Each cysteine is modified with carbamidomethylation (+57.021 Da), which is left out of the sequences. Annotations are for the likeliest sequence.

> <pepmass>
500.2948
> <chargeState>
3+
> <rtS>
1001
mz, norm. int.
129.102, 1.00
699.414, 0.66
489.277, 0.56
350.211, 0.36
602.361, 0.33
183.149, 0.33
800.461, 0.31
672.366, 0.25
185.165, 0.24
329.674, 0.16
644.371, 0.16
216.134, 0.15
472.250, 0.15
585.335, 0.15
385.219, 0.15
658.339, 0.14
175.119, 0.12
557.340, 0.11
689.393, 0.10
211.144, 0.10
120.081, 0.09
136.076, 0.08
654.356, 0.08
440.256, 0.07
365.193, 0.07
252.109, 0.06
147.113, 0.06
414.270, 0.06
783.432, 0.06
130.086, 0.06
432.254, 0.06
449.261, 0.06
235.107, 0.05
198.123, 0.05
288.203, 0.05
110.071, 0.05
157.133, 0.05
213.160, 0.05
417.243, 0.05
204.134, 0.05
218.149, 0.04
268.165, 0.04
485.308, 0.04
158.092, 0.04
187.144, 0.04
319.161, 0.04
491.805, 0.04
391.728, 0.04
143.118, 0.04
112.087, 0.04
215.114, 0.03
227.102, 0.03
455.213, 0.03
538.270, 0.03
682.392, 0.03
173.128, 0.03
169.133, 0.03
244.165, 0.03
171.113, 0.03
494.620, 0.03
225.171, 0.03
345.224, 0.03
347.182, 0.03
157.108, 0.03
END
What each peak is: y1 +R 175.119, y3 +LG 345.224, y4 +S 432.254, y5 +G 489.277, y6 +L 602.361, y7 +P 699.414, y7 2+ 350.211, b3 +RLD 385.219, b4 +S 472.250, b5 +L 585.335, b6 +S 672.366, b7 +K 800.461, b8 2+ +P 449.261, y1-H2O 157.108, y1-NH3 158.092, y2-NH3 215.114, y7-NH3 682.392, b6-H2O 654.356, b7-NH3 783.432, b7-H2O 2+ 391.728, b8-H2O 2+ 440.256, a5 557.340, a6 644.371, prec-NH3 3+ 494.620, int LG-CO 143.118, int LG 171.113, int PL-CO 183.149, int SK-H2O 198.123, int PL 211.144, int SK 216.134, int PLG 268.165, immonium R-NH3 112.087
Proposed peptide: RLDSLSKPLGSLGR
Conf.: near certain
Precursor error: -0.1 ppm | Intensity explained: 61% | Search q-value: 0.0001 | Protein: Nicotinate-nucleotide--dimethylbenzimidazole phosphoribosyltransferase (cobT, A3DF00) | Location: 23-36 | Organism: Acetivibrio thermocellus | Order not shown by the fragments: R1-D3, L12-G13

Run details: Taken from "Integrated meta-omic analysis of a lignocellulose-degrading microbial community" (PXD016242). The digest was prepared with trypsin. Spectra were recorded on Q Exactive using HCD fragmentation.